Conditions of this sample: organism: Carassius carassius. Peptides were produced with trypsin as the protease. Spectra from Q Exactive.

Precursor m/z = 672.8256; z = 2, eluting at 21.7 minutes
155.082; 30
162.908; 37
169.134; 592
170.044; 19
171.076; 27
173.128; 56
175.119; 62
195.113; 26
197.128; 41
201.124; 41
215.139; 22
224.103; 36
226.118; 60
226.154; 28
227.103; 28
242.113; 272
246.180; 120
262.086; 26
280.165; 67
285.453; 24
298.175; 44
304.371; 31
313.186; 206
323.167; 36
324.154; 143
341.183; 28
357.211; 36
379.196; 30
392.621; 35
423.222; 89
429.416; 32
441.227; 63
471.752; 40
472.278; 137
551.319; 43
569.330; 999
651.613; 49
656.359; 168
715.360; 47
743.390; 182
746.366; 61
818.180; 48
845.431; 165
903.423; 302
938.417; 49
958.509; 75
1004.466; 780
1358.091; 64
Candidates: {"SGPVTC[Carbamidomethyl]SSPPEVK": 0.99}
PTMs: carbamidomethylation on C6 | Elemental formula: C56H93N15O21S | Calculated monoisotopic mass: 1343.6391 Da | Cleavages seen: 8 of 12 | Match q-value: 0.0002 | Measured neutral mass: 1343.637 Da | Order taken from the database: S1-P3, P10-E11, V12-K13
Annotated peaks: 246.180 -> y2 +VK, 472.278 -> y4 +PE, 569.330 -> y5 +P, 656.359 -> y6 +S, 743.390 -> y7 +S, 903.423 -> y8 +C[Carbamidomethyl], 1004.466 -> y9 +T, 242.113 -> b3 +SGP, 341.183 -> b4 +V, 357.211 -> y3-H2O, 551.319 -> y5-H2O, 224.103 -> b3-H2O, 323.167 -> b4-H2O, 313.186 -> a4, 155.082 -> GP internal, 169.134 -> PV-CO internal, 173.128 -> VT-CO internal, 195.113 -> PP internal, 197.128 -> PV internal, 201.124 -> VT internal, 227.103 -> PE internal, 262.086 -> TC[Carbamidomethyl] internal, 280.165 -> PVT-H2O internal, 298.175 -> PVT internal, 324.154 -> PPE internal, 423.222 -> PPEV internal